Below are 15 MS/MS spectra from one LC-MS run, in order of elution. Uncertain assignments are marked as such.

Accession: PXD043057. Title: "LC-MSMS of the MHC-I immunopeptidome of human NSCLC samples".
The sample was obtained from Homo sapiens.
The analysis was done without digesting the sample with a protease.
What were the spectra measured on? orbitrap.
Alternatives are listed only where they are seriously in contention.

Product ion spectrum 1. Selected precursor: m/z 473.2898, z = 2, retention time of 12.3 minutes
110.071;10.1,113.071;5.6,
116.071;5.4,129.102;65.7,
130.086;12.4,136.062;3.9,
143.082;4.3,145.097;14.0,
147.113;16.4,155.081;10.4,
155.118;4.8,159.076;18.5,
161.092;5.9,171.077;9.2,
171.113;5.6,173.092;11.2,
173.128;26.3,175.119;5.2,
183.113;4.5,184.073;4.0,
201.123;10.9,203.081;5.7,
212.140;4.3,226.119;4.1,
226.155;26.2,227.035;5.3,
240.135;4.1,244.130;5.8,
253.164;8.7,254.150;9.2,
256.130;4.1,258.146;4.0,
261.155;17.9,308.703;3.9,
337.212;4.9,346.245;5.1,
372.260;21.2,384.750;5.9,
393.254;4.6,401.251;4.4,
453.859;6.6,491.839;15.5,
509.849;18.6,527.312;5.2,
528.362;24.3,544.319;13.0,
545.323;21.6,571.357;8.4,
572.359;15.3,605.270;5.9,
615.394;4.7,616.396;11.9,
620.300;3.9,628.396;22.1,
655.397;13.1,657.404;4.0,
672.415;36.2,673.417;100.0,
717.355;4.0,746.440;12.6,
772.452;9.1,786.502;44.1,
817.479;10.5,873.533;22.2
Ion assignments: none
Sequence: unknown

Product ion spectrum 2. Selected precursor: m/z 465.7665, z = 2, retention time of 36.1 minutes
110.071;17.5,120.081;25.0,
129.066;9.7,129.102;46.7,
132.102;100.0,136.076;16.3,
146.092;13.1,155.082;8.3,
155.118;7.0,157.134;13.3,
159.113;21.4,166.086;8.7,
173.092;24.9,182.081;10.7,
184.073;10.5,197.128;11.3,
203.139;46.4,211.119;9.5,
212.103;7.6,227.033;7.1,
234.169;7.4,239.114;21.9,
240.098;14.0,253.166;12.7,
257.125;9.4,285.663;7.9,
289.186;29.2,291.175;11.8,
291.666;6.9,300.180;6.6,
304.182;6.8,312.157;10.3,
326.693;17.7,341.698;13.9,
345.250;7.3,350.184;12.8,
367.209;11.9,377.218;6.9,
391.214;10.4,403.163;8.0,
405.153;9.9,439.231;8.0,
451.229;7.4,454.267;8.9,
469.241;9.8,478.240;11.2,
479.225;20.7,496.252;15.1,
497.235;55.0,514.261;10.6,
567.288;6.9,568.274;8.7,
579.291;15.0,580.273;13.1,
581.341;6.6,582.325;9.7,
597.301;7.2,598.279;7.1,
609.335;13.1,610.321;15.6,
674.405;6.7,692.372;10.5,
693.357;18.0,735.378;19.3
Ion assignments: 132.102 (y1), 203.139 (y2), 304.182 (y3), 674.405 (y6), 257.125 (b2), 514.261 (b4), 239.114 (b2-H2O), 240.098 (b2-NH3), 367.209 (b3-H2O), 496.252 (b4-H2O), 497.235 (b4-NH3), 609.335 (b5-H2O), 610.321 (b5-NH3), 391.214 (b7-H2O^2)
Sequence: QQKEITAL (probable, 90%)

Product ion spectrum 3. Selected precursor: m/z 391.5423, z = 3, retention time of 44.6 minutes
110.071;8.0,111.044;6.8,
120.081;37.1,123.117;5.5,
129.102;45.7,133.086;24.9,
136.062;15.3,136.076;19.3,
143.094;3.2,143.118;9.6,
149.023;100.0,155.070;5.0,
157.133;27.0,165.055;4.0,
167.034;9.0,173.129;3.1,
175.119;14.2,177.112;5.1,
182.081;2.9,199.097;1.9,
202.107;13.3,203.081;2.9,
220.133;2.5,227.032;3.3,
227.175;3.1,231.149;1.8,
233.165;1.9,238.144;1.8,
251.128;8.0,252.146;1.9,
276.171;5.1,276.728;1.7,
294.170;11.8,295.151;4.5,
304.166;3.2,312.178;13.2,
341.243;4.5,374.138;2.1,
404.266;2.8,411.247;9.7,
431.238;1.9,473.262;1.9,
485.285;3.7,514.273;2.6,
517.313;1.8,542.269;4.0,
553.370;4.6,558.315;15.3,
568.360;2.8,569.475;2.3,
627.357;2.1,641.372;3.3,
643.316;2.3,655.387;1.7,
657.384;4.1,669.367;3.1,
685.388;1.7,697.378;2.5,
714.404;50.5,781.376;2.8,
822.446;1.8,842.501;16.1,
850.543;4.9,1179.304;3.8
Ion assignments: none
Sequence: no confident match
Seems to contain ions of: AIFKGVFVHR (3+), giving 175.119 (y1), 312.178 (y2), 411.247 (y3), 517.313 (b5), 558.315 (y4), 657.384 (y5), 714.404 (y6), 842.501 (y7)

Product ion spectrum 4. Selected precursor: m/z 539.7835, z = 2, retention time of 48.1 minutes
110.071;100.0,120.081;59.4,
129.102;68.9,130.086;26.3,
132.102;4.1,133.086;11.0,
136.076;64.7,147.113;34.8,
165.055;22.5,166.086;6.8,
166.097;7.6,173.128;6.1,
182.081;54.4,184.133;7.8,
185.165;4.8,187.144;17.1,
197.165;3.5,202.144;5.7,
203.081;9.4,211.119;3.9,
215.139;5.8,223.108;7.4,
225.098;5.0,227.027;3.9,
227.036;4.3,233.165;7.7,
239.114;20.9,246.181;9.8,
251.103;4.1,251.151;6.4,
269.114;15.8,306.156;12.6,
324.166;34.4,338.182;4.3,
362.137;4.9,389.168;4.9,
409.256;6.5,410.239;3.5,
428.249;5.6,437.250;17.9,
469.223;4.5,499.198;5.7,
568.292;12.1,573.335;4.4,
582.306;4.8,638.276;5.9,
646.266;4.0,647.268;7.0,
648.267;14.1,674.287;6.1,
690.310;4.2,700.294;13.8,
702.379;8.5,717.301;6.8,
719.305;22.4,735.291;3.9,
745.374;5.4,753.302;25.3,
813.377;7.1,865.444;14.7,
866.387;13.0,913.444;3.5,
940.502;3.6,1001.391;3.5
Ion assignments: 182.081 (y1), 239.114 (b2), 338.182 (b3), 469.223 (b4), 582.306 (b5), 211.119 (a2), 110.071 (imm(H)), 136.076 (imm(Y))
Sequence: HTVMLTLTY (uncertain, 50%)

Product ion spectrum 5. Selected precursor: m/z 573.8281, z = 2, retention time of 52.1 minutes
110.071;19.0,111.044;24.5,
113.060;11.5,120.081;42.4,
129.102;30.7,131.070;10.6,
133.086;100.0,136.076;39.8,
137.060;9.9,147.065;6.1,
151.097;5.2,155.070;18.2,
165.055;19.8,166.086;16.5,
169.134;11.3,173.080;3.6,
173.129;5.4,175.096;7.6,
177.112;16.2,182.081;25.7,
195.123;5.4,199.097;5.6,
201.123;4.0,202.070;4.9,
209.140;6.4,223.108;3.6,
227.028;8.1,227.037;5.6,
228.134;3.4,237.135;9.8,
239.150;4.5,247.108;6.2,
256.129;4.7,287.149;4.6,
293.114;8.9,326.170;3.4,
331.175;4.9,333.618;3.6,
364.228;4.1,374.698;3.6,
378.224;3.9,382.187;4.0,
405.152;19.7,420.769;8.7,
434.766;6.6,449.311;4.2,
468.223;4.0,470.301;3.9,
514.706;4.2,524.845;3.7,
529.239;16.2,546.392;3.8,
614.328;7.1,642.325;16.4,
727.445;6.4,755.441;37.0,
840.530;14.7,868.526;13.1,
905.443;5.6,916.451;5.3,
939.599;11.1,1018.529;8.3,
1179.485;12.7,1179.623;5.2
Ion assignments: none
Sequence: unidentified

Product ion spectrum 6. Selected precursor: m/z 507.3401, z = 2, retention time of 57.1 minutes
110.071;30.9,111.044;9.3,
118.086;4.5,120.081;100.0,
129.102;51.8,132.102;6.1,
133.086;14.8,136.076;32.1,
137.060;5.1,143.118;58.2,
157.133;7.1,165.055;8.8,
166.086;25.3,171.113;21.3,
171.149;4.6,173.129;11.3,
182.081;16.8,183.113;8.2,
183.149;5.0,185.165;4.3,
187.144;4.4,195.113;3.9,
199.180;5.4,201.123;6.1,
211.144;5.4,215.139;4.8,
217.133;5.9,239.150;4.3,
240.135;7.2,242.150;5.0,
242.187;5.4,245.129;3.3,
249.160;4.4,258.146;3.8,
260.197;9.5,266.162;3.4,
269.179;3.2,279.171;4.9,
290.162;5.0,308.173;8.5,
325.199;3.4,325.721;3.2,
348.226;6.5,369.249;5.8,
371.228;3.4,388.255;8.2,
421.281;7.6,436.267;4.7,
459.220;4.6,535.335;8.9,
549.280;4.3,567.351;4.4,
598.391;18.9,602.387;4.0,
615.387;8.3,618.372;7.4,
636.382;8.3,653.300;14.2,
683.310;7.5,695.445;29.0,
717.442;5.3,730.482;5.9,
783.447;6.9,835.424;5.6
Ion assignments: 132.102 (y1), 260.197 (y2), 388.255 (y3), 602.387 (y5), 730.482 (y6), 171.113 (b2), 242.187 (y2-H2O), 371.228 (y3-NH3), 143.118 (a2)
Sequence: GLLKTLQKL (probable, 95%)
Looks chimeric with: GLHKVTVLF (2+), giving 166.086 (y1), 279.171 (y2), 308.173 (b3), 436.267 (b4), 535.335 (b5), 636.382 (b6)

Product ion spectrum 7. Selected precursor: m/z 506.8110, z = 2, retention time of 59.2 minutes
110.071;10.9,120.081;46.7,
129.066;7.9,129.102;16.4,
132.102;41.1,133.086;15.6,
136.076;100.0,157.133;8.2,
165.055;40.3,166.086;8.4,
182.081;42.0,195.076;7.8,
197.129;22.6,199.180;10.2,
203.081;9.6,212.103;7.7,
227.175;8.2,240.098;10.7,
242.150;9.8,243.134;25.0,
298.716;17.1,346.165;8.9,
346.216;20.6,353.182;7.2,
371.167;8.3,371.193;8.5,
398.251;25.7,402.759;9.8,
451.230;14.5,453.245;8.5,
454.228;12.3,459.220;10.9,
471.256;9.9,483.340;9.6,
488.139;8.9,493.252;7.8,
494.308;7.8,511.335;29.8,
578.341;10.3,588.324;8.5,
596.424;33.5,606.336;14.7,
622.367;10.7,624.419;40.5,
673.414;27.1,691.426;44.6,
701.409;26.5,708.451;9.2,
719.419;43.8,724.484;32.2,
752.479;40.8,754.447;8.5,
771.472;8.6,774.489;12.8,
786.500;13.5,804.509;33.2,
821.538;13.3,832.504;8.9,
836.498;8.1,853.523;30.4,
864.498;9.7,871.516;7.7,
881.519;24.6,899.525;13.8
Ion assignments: 132.102 (y1), 771.472 (y6), 899.525 (y7), 242.150 (b2), 398.251 (b3), 511.335 (b4), 624.419 (b5), 752.479 (b6), 881.519 (b7), 243.134 (y2-H2O), 371.193 (y3-H2O), 754.447 (y6-NH3), 494.308 (b4-NH3), 864.498 (b7-NH3), 483.340 (a4), 596.424 (a5), 724.484 (a6), 853.523 (a7)
Sequence: LQRLLQEL (favoured, 80%); or GALRLIQEL (outside chance, 10%)

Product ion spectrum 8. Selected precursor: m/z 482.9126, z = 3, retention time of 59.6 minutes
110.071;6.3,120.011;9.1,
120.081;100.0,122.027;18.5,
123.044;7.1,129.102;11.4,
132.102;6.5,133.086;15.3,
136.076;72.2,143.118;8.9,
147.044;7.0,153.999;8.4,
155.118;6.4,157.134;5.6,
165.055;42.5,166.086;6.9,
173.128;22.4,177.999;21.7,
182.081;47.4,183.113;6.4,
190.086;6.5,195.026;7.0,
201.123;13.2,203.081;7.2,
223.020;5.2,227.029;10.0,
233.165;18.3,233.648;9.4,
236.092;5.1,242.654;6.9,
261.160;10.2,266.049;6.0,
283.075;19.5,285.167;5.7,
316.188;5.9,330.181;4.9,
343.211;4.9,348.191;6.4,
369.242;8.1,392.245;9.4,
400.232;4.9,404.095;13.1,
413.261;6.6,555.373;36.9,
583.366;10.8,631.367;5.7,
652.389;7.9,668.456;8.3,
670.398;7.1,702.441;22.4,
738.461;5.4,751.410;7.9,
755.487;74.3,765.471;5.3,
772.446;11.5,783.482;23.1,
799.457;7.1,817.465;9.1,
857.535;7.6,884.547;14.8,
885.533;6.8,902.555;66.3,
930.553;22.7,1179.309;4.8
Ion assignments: none
Sequence: unknown

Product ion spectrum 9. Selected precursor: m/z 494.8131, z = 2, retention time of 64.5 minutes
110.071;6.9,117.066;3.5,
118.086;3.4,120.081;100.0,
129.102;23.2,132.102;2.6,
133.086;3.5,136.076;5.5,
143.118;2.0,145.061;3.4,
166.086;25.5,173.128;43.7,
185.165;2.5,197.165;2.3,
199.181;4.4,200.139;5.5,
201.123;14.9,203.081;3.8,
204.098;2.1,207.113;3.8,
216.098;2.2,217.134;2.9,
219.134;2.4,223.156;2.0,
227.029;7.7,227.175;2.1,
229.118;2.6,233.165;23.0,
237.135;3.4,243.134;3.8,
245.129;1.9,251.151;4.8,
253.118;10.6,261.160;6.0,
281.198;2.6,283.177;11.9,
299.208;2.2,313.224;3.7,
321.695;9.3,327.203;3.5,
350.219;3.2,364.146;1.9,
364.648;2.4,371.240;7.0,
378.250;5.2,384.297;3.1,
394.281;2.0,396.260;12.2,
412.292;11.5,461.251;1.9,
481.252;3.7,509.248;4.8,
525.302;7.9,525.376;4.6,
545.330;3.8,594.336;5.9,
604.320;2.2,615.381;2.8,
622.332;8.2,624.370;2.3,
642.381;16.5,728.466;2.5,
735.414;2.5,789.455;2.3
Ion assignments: 166.086 (y1), 313.224 (b3), 412.292 (b4), 525.376 (b5), 394.281 (b4-H2O), 384.297 (a4), 120.081 (imm(F))
Sequence: KLAVIINAF (uncertain, 50%)

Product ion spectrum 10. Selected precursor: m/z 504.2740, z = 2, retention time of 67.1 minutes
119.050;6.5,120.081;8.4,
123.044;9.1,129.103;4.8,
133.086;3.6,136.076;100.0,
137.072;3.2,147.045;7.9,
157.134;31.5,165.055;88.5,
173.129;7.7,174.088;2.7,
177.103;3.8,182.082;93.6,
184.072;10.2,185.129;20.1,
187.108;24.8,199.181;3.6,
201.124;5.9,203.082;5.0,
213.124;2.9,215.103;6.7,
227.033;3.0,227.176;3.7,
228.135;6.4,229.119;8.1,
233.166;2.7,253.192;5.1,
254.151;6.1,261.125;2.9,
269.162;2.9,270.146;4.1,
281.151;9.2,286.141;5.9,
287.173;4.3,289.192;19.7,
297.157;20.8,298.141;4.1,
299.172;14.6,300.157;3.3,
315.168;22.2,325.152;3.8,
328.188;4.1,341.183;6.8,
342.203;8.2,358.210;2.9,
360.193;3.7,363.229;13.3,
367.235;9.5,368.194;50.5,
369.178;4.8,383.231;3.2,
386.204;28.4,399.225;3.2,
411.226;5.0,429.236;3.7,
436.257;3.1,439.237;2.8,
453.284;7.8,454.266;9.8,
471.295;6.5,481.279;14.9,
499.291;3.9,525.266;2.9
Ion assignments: 182.082 (y1), 281.151 (y2), 185.129 (b2), 299.172 (b3), 386.204 (b4), 499.291 (b5), 368.194 (b4-H2O), 369.178 (b4-NH3), 481.279 (b5-H2O), 157.134 (a2), 358.210 (a4), 471.295 (a5), 173.129 (SI-CO internal), 187.108 (DV-CO internal), 199.181 (II-CO internal), 201.124 (SI internal), 215.103 (DV internal), 227.176 (II internal), 228.135 (LN internal), 229.119 (ID internal), 297.157 (LNS-H2O internal), 315.168 (LNS internal), 328.188 (IDV internal), 342.203 (IID internal), 429.236 (SIID internal), 136.076 (imm(Y))
Sequence: ALNSIIDVY (probable, 95%)

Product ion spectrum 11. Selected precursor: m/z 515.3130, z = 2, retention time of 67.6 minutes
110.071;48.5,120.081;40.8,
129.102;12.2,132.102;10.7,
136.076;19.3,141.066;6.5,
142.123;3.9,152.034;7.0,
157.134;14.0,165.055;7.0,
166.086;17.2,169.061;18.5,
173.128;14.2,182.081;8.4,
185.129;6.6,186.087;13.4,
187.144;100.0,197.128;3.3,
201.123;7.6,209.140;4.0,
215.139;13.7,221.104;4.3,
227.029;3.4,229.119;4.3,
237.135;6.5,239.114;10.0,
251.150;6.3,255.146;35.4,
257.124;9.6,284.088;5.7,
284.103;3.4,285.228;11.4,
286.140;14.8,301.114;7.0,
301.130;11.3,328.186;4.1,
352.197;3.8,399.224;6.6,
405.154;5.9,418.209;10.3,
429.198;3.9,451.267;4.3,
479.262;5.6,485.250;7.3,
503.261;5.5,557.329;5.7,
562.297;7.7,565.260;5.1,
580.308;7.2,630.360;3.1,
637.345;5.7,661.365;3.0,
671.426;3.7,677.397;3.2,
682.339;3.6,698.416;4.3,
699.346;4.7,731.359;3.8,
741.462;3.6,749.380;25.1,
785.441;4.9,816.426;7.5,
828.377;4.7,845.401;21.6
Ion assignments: 132.102 (y1), 557.329 (b5), 785.441 (b7)
Sequence: KISEVVELL (outside chance, 30%)

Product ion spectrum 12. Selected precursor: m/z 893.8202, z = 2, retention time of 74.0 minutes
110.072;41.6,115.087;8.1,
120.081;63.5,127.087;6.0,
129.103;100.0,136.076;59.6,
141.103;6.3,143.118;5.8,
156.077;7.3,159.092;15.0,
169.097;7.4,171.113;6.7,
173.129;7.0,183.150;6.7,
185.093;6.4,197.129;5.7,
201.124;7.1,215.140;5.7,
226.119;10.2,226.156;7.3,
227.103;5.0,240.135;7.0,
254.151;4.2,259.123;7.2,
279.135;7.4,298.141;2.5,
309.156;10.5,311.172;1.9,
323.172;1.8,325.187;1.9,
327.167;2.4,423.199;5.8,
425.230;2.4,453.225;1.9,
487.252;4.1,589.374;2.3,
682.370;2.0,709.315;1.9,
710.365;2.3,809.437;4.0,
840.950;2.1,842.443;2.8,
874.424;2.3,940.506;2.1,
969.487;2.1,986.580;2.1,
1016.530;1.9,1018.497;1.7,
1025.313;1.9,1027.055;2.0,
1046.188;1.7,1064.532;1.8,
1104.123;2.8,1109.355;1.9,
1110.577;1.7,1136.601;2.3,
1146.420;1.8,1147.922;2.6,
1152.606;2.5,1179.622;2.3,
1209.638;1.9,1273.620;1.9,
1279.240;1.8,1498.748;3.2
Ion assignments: none
Sequence: unidentified

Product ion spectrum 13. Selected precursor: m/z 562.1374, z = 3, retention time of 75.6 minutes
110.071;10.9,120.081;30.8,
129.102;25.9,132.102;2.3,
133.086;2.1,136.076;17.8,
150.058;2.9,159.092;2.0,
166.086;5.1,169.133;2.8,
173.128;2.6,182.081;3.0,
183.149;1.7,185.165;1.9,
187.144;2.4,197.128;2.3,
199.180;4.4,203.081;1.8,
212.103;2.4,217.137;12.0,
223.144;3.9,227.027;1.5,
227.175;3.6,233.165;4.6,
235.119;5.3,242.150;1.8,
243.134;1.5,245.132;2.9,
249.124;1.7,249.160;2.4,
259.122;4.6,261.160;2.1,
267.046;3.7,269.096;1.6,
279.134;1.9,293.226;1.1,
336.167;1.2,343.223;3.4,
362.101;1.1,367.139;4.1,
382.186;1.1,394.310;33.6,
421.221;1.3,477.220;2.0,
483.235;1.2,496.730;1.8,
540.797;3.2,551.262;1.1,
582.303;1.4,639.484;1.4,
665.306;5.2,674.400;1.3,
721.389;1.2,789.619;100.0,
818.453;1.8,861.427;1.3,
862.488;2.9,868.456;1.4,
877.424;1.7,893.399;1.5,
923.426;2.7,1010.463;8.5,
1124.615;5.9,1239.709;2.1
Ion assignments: none
Sequence: unidentified

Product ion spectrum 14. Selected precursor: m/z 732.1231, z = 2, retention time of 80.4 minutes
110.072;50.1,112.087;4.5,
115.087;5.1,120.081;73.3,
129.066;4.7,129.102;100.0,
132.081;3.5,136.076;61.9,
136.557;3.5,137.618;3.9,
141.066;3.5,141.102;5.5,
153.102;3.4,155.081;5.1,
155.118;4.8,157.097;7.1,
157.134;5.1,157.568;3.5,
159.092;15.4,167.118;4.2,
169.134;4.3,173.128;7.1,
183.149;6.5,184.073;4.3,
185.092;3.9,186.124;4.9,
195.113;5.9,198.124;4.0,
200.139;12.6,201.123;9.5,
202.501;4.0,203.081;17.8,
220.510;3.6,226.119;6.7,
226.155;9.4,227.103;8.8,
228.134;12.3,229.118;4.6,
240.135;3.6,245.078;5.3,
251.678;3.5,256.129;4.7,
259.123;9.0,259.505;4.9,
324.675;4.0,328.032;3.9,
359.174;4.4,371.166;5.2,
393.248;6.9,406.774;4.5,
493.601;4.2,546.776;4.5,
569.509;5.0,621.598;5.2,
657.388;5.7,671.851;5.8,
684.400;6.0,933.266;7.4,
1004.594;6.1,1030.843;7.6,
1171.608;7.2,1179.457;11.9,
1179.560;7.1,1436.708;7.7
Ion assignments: none
Sequence: no peptide assigned

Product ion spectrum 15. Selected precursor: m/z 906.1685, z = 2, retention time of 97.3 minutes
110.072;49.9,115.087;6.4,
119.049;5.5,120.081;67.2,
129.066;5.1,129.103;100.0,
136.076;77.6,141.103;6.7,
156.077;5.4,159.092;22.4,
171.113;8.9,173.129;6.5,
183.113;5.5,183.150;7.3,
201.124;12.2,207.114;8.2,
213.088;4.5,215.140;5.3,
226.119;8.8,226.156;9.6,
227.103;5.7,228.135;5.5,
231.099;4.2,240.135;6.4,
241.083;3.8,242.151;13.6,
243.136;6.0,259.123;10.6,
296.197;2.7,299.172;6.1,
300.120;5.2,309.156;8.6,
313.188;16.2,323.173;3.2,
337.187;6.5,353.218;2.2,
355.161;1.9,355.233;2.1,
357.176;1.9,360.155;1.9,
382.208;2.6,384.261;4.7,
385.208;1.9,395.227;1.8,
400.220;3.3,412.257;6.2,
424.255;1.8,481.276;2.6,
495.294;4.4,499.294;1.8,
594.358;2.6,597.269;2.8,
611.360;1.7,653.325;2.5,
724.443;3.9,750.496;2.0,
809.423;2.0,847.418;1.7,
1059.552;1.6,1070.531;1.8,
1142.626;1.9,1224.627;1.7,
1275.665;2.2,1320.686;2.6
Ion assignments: none
Sequence: none found